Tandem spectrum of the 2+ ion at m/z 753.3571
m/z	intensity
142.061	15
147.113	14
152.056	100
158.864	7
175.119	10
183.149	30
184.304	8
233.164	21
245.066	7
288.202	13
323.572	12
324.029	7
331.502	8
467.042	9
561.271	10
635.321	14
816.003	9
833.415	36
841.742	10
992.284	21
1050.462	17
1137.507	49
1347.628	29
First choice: GTPISGC(cam)PTTMDIR (99%)
Modified residues: carbamidomethylation on C7; Elemental formula: C61H104N18O22S2; Monoisotopic mass: 1504.7014 Da; Intensity explained: 37%; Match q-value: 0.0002; Source protein: Protein lin-41 (lin-41, Q9U489); Protein positions: 805-818; Observed mass: 1504.700 Da; Order taken from the database: G1-T2, P3-I4, G6-C7, P8-T9, T10-D12
Peak identities:
m/z 175.119: y(1)
m/z 288.202: y(2)
m/z 635.321: y(5)
m/z 833.415: y(7)
m/z 1050.462: y(9)
m/z 1137.507: y(10)
m/z 1347.628: y(12)

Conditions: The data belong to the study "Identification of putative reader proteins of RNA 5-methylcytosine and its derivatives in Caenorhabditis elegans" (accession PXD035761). The sample is from Caenorhabditis elegans. Experimental condition: material: whole worm lysate, RNA bait pulldown; time: gravid adult; medium: NGM plates with E. coli HB101. The sample was digested using trypsin. Source instrument: Q Exactive. Fragments with a clear isotope pattern were recalculated as singly charged ions.